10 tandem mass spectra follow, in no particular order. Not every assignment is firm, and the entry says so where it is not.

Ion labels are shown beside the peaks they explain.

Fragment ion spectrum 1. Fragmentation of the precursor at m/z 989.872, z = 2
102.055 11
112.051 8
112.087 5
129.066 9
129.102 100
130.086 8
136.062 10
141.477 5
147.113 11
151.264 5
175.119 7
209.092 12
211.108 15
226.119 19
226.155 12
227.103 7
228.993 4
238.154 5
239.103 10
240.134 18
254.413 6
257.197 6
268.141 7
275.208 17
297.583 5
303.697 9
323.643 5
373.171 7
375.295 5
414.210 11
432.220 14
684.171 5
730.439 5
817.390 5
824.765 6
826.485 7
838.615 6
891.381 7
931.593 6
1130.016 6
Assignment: not identified

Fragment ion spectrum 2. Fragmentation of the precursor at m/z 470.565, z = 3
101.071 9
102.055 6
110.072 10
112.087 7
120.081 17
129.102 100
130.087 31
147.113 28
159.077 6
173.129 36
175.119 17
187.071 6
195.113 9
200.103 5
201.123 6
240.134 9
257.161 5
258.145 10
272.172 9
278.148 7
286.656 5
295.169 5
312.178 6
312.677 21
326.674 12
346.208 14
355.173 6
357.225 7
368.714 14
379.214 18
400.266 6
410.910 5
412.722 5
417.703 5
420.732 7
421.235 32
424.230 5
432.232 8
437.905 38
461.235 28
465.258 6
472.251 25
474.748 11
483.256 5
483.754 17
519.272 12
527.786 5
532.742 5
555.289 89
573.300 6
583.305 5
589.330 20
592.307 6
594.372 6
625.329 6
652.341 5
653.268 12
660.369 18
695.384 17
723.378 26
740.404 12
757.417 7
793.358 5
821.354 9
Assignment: none found

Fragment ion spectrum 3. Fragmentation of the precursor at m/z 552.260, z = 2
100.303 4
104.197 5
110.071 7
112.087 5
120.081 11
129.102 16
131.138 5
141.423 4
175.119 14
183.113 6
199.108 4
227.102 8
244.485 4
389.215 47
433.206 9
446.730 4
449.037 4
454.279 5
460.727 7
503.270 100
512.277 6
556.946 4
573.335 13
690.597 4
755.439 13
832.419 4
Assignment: unknown

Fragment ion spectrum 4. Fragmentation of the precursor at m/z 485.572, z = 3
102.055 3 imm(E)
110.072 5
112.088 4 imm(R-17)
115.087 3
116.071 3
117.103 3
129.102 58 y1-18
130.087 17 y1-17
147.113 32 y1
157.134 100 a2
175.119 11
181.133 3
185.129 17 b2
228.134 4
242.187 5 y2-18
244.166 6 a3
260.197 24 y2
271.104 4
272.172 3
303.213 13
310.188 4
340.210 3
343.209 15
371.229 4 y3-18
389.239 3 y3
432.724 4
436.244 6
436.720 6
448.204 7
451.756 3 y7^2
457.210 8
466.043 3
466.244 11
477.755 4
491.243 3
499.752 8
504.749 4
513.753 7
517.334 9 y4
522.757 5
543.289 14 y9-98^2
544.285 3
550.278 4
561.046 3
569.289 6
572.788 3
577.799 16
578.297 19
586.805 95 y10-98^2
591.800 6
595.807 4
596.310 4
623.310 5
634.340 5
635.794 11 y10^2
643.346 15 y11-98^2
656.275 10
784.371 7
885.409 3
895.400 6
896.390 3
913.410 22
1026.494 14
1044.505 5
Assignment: ALSNS(ph)NRDKEIK - strong; else ALS(ph)NSNRDKEIK - very weak
The fragments leave the site open.
Residues the ladder does not order: A1-L2, S3-S5, N6-D8

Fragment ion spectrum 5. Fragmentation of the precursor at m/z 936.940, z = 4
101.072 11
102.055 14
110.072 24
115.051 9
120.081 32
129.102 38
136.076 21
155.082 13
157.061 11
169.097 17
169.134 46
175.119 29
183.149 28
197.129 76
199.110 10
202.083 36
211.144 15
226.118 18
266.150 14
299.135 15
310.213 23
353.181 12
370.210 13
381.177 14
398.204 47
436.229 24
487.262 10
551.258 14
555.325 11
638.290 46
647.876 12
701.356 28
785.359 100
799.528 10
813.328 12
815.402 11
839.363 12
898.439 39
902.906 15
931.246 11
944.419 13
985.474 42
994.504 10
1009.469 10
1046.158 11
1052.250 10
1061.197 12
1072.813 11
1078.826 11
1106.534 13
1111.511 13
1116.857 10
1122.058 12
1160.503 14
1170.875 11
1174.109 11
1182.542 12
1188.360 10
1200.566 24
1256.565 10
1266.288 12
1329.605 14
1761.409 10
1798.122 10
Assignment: not identified

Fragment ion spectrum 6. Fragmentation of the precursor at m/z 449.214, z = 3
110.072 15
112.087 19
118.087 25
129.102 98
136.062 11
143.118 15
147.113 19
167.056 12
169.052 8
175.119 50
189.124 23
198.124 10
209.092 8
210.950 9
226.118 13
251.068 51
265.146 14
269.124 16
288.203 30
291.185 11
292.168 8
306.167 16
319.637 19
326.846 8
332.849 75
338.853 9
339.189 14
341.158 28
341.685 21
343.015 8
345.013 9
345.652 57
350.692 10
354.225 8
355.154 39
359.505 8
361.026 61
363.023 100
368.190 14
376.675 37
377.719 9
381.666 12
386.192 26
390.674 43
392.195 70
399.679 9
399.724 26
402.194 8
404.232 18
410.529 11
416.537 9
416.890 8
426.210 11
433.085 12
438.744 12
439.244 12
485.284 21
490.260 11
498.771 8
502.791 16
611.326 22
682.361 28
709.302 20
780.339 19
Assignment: unknown

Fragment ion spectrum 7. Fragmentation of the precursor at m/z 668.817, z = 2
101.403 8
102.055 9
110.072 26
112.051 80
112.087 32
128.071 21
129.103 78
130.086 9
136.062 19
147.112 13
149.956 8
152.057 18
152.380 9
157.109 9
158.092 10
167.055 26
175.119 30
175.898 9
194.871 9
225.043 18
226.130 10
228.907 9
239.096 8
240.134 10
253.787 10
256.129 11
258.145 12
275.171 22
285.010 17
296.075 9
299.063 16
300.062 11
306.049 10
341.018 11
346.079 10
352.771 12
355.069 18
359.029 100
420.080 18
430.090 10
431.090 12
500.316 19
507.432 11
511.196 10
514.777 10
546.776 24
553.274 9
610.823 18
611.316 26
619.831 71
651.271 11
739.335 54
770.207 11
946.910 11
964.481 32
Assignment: not identified

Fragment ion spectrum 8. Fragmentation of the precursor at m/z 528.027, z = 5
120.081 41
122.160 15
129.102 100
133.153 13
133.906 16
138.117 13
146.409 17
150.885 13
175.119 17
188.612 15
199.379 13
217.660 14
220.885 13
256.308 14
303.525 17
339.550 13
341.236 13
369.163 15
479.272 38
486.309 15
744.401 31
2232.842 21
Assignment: none found

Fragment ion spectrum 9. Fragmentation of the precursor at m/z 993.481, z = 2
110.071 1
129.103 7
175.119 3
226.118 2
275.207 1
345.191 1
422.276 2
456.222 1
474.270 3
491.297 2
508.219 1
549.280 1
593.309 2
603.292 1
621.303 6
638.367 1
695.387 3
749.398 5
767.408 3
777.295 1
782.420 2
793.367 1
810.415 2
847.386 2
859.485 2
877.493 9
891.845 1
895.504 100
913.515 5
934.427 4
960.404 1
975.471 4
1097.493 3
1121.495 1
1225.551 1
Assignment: no confident match

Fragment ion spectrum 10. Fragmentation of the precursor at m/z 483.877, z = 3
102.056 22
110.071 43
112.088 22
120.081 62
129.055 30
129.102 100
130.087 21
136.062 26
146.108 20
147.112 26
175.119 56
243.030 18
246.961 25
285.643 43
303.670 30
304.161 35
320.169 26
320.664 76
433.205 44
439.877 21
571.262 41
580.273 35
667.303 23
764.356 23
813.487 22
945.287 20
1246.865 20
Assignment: none found

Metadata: The sample was taken from Homo sapiens. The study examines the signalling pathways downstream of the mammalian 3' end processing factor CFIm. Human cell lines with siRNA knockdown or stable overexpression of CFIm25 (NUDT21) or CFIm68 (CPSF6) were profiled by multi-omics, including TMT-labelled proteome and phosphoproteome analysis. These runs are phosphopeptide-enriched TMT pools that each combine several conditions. Acquired on Q Exactive HF.